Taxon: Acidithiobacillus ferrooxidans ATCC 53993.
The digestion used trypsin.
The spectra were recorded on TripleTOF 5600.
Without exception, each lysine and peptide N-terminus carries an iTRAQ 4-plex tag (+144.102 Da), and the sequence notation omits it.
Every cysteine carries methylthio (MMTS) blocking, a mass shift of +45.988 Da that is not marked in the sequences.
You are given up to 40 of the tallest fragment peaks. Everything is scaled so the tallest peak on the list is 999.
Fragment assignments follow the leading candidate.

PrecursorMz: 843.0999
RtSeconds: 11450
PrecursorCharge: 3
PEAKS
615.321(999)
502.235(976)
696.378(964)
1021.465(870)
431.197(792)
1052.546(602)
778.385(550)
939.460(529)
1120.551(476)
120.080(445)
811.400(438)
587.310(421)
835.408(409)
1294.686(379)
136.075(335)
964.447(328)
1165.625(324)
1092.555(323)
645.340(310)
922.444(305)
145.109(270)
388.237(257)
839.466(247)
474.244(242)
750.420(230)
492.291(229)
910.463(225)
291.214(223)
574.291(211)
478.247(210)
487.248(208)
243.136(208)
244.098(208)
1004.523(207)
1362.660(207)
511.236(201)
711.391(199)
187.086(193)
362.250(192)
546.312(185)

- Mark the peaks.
  y4 at 492.291, y6 +GF at 696.378, y7 +D at 811.400, y8 +Q at 939.460, y9 +L at 1052.546, y10 +I at 1165.625, y11 +E at 1294.686, b3 +NGD at 431.197, b4 +A at 502.235, b5 +I at 615.321, b6 +Y at 778.385, b7 +G at 835.408, b8 +E at 964.447, b9 +G at 1021.465, b10 +V at 1120.551, b12 +LE at 1362.660, y8-17 at 922.444, y18-18^2 at 1004.523, a4 at 474.244, imm. F at 120.080, imm. Y at 136.075, whole tag at 145.109

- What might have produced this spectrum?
  NGDAIYGEGVLEILQDGFGFLR [0.99]